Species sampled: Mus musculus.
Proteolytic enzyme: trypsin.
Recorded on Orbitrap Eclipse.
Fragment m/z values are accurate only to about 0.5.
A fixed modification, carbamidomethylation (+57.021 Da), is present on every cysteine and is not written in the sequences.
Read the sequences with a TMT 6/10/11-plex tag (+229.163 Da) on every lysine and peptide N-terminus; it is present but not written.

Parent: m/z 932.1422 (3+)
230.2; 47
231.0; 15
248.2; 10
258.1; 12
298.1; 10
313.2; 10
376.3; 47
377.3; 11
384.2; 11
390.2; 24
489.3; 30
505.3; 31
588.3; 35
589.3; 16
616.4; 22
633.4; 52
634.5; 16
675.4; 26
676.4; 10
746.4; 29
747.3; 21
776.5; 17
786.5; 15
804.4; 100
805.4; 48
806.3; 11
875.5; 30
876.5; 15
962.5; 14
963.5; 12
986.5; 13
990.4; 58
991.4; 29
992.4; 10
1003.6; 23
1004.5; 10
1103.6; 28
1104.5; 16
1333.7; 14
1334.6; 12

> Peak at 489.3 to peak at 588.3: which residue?
Subtraction gives 99.0, which matches the residue mass of valine (V) (99.1).

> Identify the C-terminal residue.
K = lysine.

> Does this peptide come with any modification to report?
None.

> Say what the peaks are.
376.3 = y1 +K, 505.3 = y2 +E, 633.4 = y3 +Q, 746.4 = y4 +I, 875.5 = y5 +E, 1003.6 = y6 +Q, 390.2 = b1 +C, 489.3 = b2 +V, 588.3 = b3 +V, 675.4 = b4 +S, 804.4 = b5 +E, 990.4 = b6 +W, 1103.6 = b7 +I, 616.4 = y3-NH3, 986.5 = y6-NH3, 786.5 = b5-H2O, 962.5 = a6, 1333.7 = y9 or b9, 377.3 = y1 iso1, 589.3 = b3 iso1, 634.5 = y3 iso1, 676.4 = b4 iso1, 805.4 = b5 iso1, 876.5 = y5 iso1, 991.4 = b6 iso1, 1004.5 = y6 iso1, 1104.5 = b7 iso1

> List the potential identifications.
CVVSEWITEQGSWQEIQEK (99%)

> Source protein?
Prostaglandin F2 receptor negative regulator (Ptgfrn, Q9WV91), residues 247 to 265.

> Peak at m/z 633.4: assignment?
m/z 633.4 = y3; the last 3 residues (QEK), charge 1+.

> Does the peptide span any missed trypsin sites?
The peptide contains none.

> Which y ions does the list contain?
y1, y2, y3, y4, y5 and y6.